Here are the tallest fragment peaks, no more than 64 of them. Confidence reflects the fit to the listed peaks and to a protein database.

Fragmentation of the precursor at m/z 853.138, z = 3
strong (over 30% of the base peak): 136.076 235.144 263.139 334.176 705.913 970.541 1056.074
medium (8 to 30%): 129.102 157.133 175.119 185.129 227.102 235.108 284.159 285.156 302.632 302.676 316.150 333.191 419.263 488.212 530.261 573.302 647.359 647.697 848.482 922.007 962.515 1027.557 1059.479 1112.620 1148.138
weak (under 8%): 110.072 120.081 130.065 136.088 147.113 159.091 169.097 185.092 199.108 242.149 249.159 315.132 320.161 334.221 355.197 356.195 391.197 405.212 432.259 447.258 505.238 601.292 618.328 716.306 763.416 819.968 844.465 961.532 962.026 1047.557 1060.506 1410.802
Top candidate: VYAIGNPFGLDHTLTTGVISGLRR, 0.90
Formula: C115H185N33O33
Calculated monoisotopic mass: 2556.3813 Da
Bond coverage: 11 of 23
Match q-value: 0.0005
Source protein: PDZ domain-containing protein (LOC100824173, I1HG88)
Protein positions: 230-253
Species: Brachypodium distachyon
Observed mass: 2556.392 Da
Order not fixed by the main ion series: V1-Y2, H12-R23
Marked peaks:
mz,ion
334.18,b3
263.14,b2
970.54,y18++
235.14,a2
136.08,Imm-Y
1056.07,y20++
705.91,y13++
1148.14,y22++
175.12,y1
848.48,y16++
157.13,int. AI-CO
1112.62,y21++
1027.56,y19++
185.13,int. AI
419.26,a4
235.11,int. YA
922.01,y17++
285.16,int. IGN
530.26,int. PFGLD
763.42,y14++
1047.56,y20-NH3++
405.21,int. YAIG
962.03,y18-NH3++
601.29,b6-NH3
242.15,int. AIG
1410.80,y13
356.20,int. AIGN
819.97,y15++
120.08,Imm-F
110.07,Imm-H
618.33,b6
961.53,y18-H2O++
447.26,b4

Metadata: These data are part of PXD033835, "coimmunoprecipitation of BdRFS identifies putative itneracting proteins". Material from Brachypodium distachyon was analysed. Sample conditions: material: leaf; health: healthy; extract: co-immunoprecipitation eluate, in-gel trypsin digest. The proteins had been digested by trypsin. Acquired on Q Exactive HF with HCD.